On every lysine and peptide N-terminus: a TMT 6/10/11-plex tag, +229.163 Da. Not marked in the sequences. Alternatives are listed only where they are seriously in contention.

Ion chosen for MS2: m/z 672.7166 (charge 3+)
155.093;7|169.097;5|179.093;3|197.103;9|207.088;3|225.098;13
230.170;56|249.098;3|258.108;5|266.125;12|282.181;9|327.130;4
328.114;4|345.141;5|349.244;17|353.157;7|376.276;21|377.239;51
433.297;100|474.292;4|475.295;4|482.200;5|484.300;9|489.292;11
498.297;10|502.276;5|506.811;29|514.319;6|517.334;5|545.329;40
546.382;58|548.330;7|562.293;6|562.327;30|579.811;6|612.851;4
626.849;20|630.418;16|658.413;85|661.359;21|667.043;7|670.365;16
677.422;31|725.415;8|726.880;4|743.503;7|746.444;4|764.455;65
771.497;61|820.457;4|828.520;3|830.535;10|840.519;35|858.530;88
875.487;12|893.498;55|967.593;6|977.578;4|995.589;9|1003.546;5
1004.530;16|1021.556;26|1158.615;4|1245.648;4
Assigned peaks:
y1	376.276
y2	433.297
y3	546.382
y4	677.422
y5	764.455
y6	893.498
y7	1021.556
y8	1158.615
y8++	579.811
y9	1245.648
y13++	820.457
b1	377.239
b2	474.292
b3	545.329
b4	658.413
b5	771.497
b6	858.530
b7	995.589
b7++	498.297
b8++	562.327
b9++	626.849
b10++	670.365
y5-H2O	746.444
y6-H2O	875.487
y7-H2O	1003.546
y7-NH3	1004.530
y7-H2O++	502.276
b6-H2O	840.519
b7-H2O	977.578
b7-H2O++	489.292
b10-H2O++	661.359
b11-H2O++	726.880
a1	349.244
a3	517.334
a4	630.418
a5	743.503
a6	830.535
a7	967.593
precursor-NH3+++	667.043
internal PA	169.097
internal SH-CO	197.103
internal SH-H2O	207.088
internal SH	225.098
internal QE	258.108
internal HQ	266.125
internal PAL	282.181
internal QES-H2O	327.130
internal QES	345.141
internal SHQ	353.157
internal SHQE	482.200
whole tag	230.170
Interpretation: FPALLSHQESMIGK
Confidence: 0.99
Modified residues: only the fixed ones
Elemental formula: C86[13C]8H152N20[15N]2O24S
Theoretical neutral mass: 2015.1280 Da
Precursor mass error: +0.0 ppm
Matched intensity: 92%
Bonds covered: 13 of 13
Protein: Large ribosomal subunit protein uL1 (RpL10Ab, Q9VTP4)
Precursor neutral mass: 2015.128 Da
Residues the ladder does not order: none

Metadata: The origin of the sample is Drosophila melanogaster. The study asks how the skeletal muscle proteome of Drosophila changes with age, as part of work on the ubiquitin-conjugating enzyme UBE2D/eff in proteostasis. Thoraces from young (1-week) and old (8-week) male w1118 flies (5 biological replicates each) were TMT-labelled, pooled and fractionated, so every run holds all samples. Recorded for this sample: run type: fraction series; strain: w1118; material: thorax (skeletal muscle), male; mixed conditions: age 1 week and 8 weeks; fraction: 14. Peptides were generated by digestion with trypsin. How were the spectra acquired? On Orbitrap Fusion, using HCD.